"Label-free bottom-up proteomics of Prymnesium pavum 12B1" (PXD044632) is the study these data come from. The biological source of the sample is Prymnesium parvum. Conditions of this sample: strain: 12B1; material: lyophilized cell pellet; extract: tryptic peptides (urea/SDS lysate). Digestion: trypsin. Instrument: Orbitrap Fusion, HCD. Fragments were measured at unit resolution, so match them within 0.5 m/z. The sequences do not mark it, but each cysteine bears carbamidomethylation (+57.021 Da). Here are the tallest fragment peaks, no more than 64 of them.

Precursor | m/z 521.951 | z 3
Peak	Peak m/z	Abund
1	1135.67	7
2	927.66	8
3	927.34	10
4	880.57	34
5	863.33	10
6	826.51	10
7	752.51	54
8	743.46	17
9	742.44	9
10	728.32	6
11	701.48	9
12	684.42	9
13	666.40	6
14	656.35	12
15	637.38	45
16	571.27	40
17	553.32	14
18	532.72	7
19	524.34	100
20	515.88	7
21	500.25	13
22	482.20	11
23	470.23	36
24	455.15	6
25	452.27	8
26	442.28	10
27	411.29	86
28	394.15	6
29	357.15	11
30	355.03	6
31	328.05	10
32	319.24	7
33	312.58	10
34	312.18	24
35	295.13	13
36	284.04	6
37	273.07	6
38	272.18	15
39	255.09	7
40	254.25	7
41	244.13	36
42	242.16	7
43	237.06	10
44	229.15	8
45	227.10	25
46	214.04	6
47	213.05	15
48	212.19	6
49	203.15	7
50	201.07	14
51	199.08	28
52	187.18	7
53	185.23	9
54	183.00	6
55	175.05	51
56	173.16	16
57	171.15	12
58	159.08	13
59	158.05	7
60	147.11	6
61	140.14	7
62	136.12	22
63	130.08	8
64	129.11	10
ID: TPETAALQDLLVHR
Reliability: 0.99
Modified residues: none
Matched intensity: 57%
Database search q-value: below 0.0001
Protein: Hydroxylamine reductase (AB1Y20_016889, A0AB34IBF6)
Species: Prymnesium parvum
Observed mass: 1562.831 Da
Assignments:
mz,ion
158.05,y1-NH3
171.15,a2
175.05,y1
199.08,b2
295.13,y2-NH3
312.18,y2
319.24,y5^2
328.05,b3
394.15,y3-NH3
411.29,y3
455.15,b9-H2O^2
482.20,b5-H2O
500.25,b5
524.34,y4
532.72,y9^2
553.32,b6-H2O
571.27,b6
637.38,y5
666.40,b7-H2O
684.42,b7
752.51,y6
880.57,y7
927.34,b9
1135.67,y10